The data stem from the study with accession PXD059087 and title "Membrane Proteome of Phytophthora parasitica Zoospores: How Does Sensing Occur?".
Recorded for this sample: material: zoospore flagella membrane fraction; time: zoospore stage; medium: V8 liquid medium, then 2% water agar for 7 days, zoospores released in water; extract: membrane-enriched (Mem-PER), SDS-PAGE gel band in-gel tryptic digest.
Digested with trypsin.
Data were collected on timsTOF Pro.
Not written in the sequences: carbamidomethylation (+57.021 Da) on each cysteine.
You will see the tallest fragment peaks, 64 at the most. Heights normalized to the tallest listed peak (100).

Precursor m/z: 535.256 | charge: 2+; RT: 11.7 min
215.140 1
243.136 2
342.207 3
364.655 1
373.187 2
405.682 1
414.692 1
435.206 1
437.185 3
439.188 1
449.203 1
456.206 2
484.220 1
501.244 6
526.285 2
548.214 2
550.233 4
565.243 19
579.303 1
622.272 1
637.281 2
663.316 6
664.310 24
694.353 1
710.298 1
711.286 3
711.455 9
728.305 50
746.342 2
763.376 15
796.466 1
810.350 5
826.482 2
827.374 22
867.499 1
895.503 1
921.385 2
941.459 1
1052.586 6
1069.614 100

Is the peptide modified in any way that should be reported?
Yes, modified as follows: oxidation on M6.

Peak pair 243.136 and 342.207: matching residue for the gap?
The spacing of 99.071 matches valine (V), whose residue mass is 99.068.

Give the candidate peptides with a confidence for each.
ELVYQM[Oxidation]DR, 99%

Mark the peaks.
437.185 y3
565.243 y4
728.305 y5
364.655 y5²⁺
827.374 y6
243.136 b2
342.207 b3
373.187 y3-CH4SO
501.244 y4-CH4SO
548.214 y4-NH3
664.310 y5-CH4SO
710.298 y5-H2O
711.286 y5-NH3
763.376 y6-CH4SO
810.350 y6-NH3
405.682 y6-NH3²⁺
215.140 a2

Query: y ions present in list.
y3, y4, y5 and y6.

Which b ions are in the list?
b2 and b3.

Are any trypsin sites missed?
Count: 0.